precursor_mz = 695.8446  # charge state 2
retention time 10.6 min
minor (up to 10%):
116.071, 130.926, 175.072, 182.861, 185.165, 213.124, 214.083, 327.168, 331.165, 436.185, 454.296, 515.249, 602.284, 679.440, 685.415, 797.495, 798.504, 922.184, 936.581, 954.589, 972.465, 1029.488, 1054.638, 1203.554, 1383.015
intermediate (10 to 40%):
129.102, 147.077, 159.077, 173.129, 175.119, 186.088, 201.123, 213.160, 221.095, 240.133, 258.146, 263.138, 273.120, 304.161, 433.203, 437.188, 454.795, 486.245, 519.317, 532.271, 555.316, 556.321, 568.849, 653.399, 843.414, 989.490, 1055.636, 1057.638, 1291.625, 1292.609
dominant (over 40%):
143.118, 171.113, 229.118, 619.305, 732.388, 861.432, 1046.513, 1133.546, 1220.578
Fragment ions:
143.12 → a2+
147.08 → int SS-CO
159.08 → int AS
171.11 → b2+
173.13 → int LS-CO
175.07 → int SS
175.12 → y1+
186.09 → int GQ
201.12 → int LS
229.12 → int VE
240.13 → b3-H2O+
258.15 → b3+
273.12 → int SGQ
304.16 → y2+
327.17 → b4-H2O+
433.20 → y3+
486.25 → y8-H2O++
515.25 → y4-NH3+
532.27 → y4+
602.28 → y5-NH3+
619.31 → y5+
732.39 → y6+
843.41 → y7-H2O+
861.43 → y7+
972.47 → y8-NH3+
989.49 → y8+
1029.49 → y9-NH3+
1046.51 → y9+
1133.55 → y10+
1203.55 → y11-NH3+
1220.58 → y11+
1291.63 → y12+
First choice: VASSGQELSVEER
ID confidence: 0.99
Competing matches: none close
PTMs: none | Molecular formula: C56H95N17O24 | Calculated monoisotopic mass: 1389.6736 Da | Precursor error: +0.8 ppm | Bond coverage: 12 of 12 | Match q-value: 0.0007 | Observed mass: 1389.675 Da | Specificity: one end was not made by the enzyme

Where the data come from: Biological source: Saccharomyces cerevisiae. Conditions of this sample: material: affinity-purified protein complexes from cell lysate; medium: YPD rich medium; time: grown to OD600 1.0; extract: anti-FLAG or IgG bead affinity purification, on-bead trypsin digest. Protease for the digest: trypsin. The peptide ions were fragmented by HCD; the mass spectrometer was Q Exactive HF.